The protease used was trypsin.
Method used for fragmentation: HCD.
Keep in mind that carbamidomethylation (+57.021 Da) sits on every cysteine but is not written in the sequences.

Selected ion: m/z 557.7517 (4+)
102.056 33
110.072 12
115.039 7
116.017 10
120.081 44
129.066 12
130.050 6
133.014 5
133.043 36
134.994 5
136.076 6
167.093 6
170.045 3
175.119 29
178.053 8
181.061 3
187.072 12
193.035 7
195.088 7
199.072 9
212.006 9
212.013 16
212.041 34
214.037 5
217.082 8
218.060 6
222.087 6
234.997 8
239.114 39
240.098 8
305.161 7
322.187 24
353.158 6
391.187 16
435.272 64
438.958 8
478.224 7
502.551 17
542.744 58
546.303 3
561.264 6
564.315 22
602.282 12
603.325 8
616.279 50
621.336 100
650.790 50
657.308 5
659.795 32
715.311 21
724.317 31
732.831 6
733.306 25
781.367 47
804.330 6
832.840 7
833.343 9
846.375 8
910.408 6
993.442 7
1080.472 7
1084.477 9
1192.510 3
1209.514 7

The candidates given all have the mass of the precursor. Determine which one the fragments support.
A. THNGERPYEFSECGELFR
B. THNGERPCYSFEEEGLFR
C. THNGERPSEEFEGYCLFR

THNGERPYEFSECGELFR, labeled A.

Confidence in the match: secure, 99%
Peak annotations:
| m/z | ion |
|---|---|
| 102.06 | imm E |
| 110.07 | imm H |
| 120.08 | imm F |
| 133.04 | imm C(cam) |
| 136.08 | imm Y |
| 175.12 | y1 |
| 187.07 | internal GE |
| 199.07 | internal SE-H2O |
| 217.08 | internal SE |
| 218.06 | internal CG |
| 239.11 | b2 |
| 305.16 | y2-NH3 |
| 322.19 | y2 |
| 353.16 | b3 |
| 391.19 | y6 2+ |
| 435.27 | y3 |
| 478.22 | b8 2+ |
| 542.74 | b9 2+ |
| 546.30 | y4-H2O |
| 564.32 | y4 |
| 603.33 | y5-H2O |
| 616.28 | b10 2+ |
| 621.34 | y5 |
| 650.79 | b11-H2O 2+ |
| 659.80 | b11 2+ |
| 715.31 | b12-H2O 2+ |
| 724.32 | b12 2+ |
| 781.37 | y6 |
| 804.33 | b13 2+ |
| 832.84 | b14 2+ |
| 833.34 | b14 2+ 13C |
| 910.41 | y7 |
| 1084.48 | b9 |